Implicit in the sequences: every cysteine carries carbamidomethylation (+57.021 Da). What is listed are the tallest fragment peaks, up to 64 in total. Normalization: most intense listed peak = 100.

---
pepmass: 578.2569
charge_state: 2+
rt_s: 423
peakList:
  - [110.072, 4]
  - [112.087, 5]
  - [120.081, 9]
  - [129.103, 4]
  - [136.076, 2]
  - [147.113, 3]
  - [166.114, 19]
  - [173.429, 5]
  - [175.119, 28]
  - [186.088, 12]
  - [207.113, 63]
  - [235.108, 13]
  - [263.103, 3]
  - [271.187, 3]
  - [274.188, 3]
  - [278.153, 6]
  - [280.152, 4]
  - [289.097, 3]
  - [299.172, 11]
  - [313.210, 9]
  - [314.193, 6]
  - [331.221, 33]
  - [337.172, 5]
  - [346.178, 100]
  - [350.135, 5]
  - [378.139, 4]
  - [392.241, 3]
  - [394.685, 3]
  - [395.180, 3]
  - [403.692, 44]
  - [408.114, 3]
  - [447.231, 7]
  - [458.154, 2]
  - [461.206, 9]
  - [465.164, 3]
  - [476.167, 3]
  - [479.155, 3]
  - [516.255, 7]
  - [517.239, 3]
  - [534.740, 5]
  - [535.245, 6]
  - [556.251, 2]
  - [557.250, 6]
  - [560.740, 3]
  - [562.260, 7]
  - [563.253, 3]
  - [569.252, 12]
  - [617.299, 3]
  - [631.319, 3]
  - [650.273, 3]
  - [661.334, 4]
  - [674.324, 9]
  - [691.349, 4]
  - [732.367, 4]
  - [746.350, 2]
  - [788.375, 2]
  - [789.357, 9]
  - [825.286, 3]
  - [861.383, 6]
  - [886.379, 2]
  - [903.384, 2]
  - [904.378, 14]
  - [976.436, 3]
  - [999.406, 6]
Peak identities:
175.119	y1
331.221	y2
691.349	y6
346.178	y6++
403.692	y7++
461.206	y8++
534.740	y9++
235.108	b2
350.135	b3
465.164	b4
825.286	b8
313.210	y2-H2O
314.193	y2-NH3
516.255	y4-NH3
617.299	y5-NH3
674.324	y6-NH3
337.172	y6-H2O++
789.357	y7-NH3
394.685	y7-H2O++
395.180	y7-NH3++
904.378	y8-NH3
207.113	a2
569.252	prec-H2O++
263.103	internal-FD
112.087	imm. R-NH3
120.081	imm. F
535.245	y9++ M+1
Call: SFDDGTSDRR (confidence 99%)
Mods: none | Theoretical neutral mass: 1154.4952 Da | Error: +3.5 ppm | Protein: Large ribosomal subunit protein eL27y (RPL27B, Q8LCL3) | Residues: 28-37

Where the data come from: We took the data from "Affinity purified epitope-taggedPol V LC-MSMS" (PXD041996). Organism of origin: Arabidopsis thaliana. Sample details: strain: T87 cell line; material: cultured cells; genotype: stably expressing 3xFLAG-10xHis-NRPE1 and GFP; extract: anti-FLAG affinity purified Pol V complex; medium: JPL3 medium. Digestion of the proteins employed trypsin. How were the spectra acquired? On Q Exactive, using HCD.